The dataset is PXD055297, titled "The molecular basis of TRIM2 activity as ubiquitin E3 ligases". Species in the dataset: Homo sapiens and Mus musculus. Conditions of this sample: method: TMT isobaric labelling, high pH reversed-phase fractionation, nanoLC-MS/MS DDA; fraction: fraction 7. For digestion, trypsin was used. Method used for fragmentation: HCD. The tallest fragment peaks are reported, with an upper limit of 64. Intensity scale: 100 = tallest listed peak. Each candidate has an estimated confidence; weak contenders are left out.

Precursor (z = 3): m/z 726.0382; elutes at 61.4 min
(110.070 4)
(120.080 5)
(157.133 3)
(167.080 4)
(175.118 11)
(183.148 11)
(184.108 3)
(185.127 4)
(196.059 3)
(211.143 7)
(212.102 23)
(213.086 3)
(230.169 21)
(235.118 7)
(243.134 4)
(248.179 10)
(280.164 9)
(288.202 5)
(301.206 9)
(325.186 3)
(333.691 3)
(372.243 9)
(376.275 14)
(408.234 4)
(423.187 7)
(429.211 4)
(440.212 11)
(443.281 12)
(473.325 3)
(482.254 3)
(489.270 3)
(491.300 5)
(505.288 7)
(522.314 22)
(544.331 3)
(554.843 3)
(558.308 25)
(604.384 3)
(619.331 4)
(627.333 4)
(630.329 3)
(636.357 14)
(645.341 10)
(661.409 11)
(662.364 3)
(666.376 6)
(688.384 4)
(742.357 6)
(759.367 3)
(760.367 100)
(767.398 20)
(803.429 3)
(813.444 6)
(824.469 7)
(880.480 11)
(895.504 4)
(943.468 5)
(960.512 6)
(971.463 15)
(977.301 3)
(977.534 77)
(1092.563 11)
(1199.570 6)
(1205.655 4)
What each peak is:
175.118	y1+ +R
288.202	y2+ +I
522.314	y4+ +PH
636.357	y5+ +N
767.398	y6+ +M
880.480	y7+ +L
977.534	y8+ +P
489.270	y8++
1092.563	y9+ +D
1205.655	y10+ +L
301.206	b1+ +[TMT6plex]-A
372.243	b2+ +A
443.281	b3+ +A
558.308	b4+ +D
645.341	b5+ +S
760.367	b6+ +D
971.463	b8+ +PN
1199.570	b10+ +LD
408.234	y3-NH3+
505.288	y4-NH3+
619.331	y5-NH3+
960.512	y8-NH3+
627.333	b5-H2O+
742.357	b6-H2O+
943.468	a8+
183.148	internal PL-CO
184.108	internal PN-CO
211.143	internal PL
212.102	internal PN
213.086	internal DP
235.118	internal PH
325.186	internal PNL
440.212	internal DPNL
110.070	imm(H)
230.169	whole tag
Match: [TMT6plex]-AAADSDPNLDPLMNPHIR, probability 0.99
Mods: a TMT 6/10/11-plex tag on the N-terminus | Precursor mass error: -0.8 ppm | Bonds covered: 15 of 17 | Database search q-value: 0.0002 | Order not fixed by the main ion series: P7-N8, P15-H16